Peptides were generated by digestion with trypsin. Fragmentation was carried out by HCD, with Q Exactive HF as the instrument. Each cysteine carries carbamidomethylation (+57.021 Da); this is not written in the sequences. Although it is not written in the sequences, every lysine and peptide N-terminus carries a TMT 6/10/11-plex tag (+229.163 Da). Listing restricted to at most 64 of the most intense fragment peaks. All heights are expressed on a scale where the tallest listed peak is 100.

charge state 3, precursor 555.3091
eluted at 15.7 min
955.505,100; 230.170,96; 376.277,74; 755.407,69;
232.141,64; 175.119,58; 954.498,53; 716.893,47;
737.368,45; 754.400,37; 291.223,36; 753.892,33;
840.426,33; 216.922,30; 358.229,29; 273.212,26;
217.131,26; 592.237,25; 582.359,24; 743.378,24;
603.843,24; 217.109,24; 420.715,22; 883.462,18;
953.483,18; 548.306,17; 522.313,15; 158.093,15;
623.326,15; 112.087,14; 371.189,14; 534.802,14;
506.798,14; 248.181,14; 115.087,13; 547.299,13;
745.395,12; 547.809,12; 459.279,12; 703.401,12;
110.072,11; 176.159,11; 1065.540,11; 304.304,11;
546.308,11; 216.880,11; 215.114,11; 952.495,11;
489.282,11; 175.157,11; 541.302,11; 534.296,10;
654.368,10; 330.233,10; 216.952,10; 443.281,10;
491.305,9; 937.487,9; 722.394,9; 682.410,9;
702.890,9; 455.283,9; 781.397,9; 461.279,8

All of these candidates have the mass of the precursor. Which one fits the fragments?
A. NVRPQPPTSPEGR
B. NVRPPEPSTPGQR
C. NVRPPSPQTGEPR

Answer: A (NVRPQPPTSPEGR).

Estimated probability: 0.99
What each peak is: 112.087 (immonium R-NH3), 158.093 (y(1)-NH3), 175.119 (y(1)), 215.114 (y(2)-NH3), 230.170 (cleaved tag), 232.141 (y(2)), 420.715 (y(8)(2+)), 443.281 (b(2)), 461.279 (b(6)(2+)), 582.359 (b(3)-NH3), 603.843 (b(9)(2+)), 716.893 (b(11)(2+)), 743.378 (y(7)), 745.395 (b(12)(2+)), 840.426 (y(8)), 1065.540 (y(10))